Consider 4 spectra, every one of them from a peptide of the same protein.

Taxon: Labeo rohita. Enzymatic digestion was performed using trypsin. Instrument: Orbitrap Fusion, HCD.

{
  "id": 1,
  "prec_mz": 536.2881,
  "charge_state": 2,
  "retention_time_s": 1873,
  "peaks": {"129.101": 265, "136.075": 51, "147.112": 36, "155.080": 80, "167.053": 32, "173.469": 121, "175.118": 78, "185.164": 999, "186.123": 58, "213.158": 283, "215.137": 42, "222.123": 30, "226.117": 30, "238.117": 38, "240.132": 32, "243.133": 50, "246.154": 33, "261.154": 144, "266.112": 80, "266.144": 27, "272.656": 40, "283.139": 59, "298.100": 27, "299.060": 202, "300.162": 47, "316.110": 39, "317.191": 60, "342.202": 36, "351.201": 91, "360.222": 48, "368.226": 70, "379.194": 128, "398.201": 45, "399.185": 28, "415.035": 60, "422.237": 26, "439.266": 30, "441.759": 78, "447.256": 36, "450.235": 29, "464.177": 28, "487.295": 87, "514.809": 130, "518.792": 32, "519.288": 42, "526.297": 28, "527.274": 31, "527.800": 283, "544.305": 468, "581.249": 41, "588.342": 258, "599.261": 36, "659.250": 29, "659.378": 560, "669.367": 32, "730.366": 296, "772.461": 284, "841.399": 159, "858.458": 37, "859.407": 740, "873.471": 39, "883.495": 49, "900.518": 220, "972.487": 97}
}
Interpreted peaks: 129.101 -> y1-H2O; 147.112 -> y1; 185.164 -> a2; 213.158 -> b2; 215.137 -> internal IE-CO; 243.133 -> internal IE; 261.154 -> y2; 272.656 -> y5²⁺; 298.100 -> internal EGE-H2O; 316.110 -> internal EGE; 342.202 -> b3; 360.222 -> y3; 398.201 -> internal PSVN; 447.256 -> y4; 526.297 -> y5-H2O; 527.274 -> prec-H2O²⁺; 544.305 -> y5; 730.366 -> y7; 841.399 -> y8-H2O; 859.407 -> y8; 972.487 -> y9
Interpretation: VIEGEPSVNK (very high, 99%)

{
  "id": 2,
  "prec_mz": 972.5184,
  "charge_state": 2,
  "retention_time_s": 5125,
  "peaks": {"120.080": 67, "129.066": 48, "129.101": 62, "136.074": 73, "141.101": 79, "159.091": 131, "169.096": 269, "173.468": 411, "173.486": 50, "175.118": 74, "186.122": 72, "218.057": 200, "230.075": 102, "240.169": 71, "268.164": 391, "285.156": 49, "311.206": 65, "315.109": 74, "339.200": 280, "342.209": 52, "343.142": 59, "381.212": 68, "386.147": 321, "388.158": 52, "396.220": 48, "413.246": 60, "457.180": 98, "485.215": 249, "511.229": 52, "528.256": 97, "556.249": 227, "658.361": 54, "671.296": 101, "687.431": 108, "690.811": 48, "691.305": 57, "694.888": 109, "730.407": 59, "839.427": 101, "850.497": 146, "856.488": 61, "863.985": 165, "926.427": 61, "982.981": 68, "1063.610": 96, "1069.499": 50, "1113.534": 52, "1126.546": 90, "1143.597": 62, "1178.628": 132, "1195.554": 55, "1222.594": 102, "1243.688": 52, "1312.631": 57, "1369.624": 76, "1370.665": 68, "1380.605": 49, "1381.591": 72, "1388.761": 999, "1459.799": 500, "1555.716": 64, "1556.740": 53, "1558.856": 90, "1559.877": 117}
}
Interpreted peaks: 129.101 -> y1-H2O; 136.074 -> Imm-Y; 141.101 -> internal PA-CO; 169.096 -> internal PA; 218.057 -> b2; 230.075 -> internal DN; 268.164 -> internal PAV; 315.109 -> b3; 339.200 -> internal PAVA; 386.147 -> b4; 485.215 -> b5; 528.256 -> a6; 556.249 -> b6; 687.431 -> y7; 694.888 -> y13²⁺; 730.407 -> y14²⁺; 850.497 -> y8; 863.985 -> y17²⁺; 1063.610 -> y10; 1178.628 -> y11; 1388.761 -> y13; 1459.799 -> y14; 1558.856 -> y15
Interpretation: GC[+57.0215]PAVAPIDNVYGTLGLVK (very high, 99%)

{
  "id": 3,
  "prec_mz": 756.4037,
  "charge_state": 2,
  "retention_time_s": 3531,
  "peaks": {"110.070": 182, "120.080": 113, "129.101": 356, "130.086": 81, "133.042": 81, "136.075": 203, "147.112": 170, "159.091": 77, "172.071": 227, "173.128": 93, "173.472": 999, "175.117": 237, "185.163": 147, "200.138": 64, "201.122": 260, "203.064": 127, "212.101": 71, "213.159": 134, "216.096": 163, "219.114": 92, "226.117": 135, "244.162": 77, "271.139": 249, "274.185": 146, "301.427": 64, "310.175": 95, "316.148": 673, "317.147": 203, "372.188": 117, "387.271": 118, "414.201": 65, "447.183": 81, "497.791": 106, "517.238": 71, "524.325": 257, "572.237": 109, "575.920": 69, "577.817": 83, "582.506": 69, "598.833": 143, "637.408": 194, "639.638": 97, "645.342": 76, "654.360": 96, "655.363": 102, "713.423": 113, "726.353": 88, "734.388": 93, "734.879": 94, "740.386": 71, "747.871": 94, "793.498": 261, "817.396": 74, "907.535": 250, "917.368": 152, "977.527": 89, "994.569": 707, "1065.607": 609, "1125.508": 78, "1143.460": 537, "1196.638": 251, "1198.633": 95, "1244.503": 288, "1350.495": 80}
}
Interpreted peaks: 110.070 -> Imm-H; 175.117 -> y1; 203.064 -> b2; 271.139 -> internal NGV; 274.185 -> y2; 316.148 -> b3; 387.271 -> y3; 447.183 -> b4; 497.791 -> y9²⁺; 524.325 -> y4; 598.833 -> y11²⁺; 637.408 -> y5; 655.363 -> y12²⁺; 747.871 -> prec-NH3²⁺; 793.498 -> y7; 907.535 -> y8; 977.527 -> y9-NH3; 994.569 -> y9; 1065.607 -> y10; 1125.508 -> b11; 1196.638 -> y11
Interpretation: SDLMASNGVIHIVR (very high, 99%)

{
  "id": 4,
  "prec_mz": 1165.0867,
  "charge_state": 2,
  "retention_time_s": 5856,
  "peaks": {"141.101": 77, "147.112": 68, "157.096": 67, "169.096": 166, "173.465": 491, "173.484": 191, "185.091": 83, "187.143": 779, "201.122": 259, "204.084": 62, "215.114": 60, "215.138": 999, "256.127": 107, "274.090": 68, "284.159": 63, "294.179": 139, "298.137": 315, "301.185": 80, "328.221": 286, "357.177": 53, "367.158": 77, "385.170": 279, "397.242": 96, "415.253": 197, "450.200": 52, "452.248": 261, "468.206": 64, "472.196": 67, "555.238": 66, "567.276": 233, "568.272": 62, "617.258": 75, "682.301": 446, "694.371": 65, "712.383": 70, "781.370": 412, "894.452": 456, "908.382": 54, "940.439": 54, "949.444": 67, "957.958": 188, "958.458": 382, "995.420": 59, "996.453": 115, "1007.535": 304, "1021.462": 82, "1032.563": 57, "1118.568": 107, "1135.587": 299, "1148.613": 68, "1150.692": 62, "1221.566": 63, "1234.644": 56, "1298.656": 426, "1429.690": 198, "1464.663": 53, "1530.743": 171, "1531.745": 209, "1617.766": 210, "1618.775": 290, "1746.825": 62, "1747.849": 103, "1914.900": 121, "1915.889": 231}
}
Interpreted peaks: 141.101 -> internal PA-CO; 147.112 -> y1; 157.096 -> internal SP-CO; 169.096 -> internal PA; 185.091 -> internal SP; 187.143 -> a2; 201.122 -> internal IS; 215.138 -> b2; 256.127 -> internal SPA; 294.179 -> y2; 298.137 -> internal PAE; 328.221 -> b3; 385.170 -> internal SPAE; 397.242 -> b4-H2O; 415.253 -> b4; 452.248 -> y4; 567.276 -> y5; 617.258 -> internal PAESTM; 682.301 -> y6; 694.371 -> b7-H2O; 712.383 -> b7; 781.370 -> y7; 894.452 -> y8; 949.444 -> y17-NH3²⁺; 957.958 -> y17²⁺; 958.458 -> y17²⁺+i; 1007.535 -> y9; 1118.568 -> y10-NH3; 1135.587 -> y10; 1298.656 -> y11; 1429.690 -> y12; 1530.743 -> y13; 1531.745 -> y13+i; 1617.766 -> y14; 1618.775 -> y14+i; 1746.825 -> y15; 1914.900 -> y17; 1915.889 -> y17+i
Interpretation: TLISPAESTMYQLLVDDGTFK (very high, 99%)

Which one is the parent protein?
Periostin (ROHU_026049, A0A498MIN9).